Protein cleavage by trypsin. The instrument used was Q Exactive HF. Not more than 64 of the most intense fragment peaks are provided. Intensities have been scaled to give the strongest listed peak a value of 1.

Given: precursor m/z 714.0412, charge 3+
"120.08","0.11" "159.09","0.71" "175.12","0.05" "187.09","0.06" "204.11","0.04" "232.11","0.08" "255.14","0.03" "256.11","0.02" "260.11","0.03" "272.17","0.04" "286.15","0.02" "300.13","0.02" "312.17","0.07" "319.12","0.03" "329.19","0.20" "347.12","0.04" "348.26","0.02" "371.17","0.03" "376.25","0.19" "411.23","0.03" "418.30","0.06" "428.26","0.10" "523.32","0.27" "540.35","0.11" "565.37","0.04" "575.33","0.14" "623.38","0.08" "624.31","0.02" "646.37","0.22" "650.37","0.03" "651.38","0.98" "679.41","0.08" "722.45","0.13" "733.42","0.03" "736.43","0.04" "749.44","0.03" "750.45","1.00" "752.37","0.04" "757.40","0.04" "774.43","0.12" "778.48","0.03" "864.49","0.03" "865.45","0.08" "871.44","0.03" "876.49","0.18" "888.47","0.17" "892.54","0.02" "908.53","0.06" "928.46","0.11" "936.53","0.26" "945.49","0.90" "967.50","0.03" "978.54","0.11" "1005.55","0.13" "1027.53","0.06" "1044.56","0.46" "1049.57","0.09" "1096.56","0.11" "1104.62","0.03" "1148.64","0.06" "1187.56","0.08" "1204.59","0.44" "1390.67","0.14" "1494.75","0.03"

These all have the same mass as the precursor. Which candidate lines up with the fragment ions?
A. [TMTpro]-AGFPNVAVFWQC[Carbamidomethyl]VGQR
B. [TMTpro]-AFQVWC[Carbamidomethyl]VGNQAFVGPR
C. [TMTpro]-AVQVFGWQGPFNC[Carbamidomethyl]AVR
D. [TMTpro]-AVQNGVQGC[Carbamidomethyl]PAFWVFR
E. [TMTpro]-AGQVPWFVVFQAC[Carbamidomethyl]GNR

B, [TMTpro]-AFQVWC[Carbamidomethyl]VGNQAFVGPR. b and y ions matched: 2 for A, 19 for B, 2 for C, 2 for D and 2 for E.

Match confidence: 0.99
What each peak is: 175.12 is y1; 272.17 is y2; 329.19 is y3; 428.26 is y4; 575.33 is y5; 646.37 is y6; 774.43 is y7; 888.47 is y8; 945.49 is y9; 1044.56 is y10; 1204.59 is y11; 1390.67 is y12; 376.25 is b1; 523.32 is b2; 651.38 is b3; 750.45 is b4; 936.53 is b5; 1096.56 is b6; 1494.75 is b10; 255.14 is y2-17; 312.17 is y3-17; 411.23 is y4-17; 757.40 is y7-17; 871.44 is y8-17; 928.46 is y9-17; 1027.53 is y10-17; 1187.56 is y11-17; 733.42 is b4-17; 348.26 is a1; 623.38 is a3; 722.45 is a4; 908.53 is a5; 232.11 is int(C[Carbamidomethyl]V-28); 260.11 is int(C[Carbamidomethyl]V); 286.15 is int(VW); 300.13 is int(GNQ); 319.12 is int(WC[Carbamidomethyl]-28); 347.12 is int(WC[Carbamidomethyl]); 371.17 is int(GNQA); 120.08 is F immonium; 159.09 is W immonium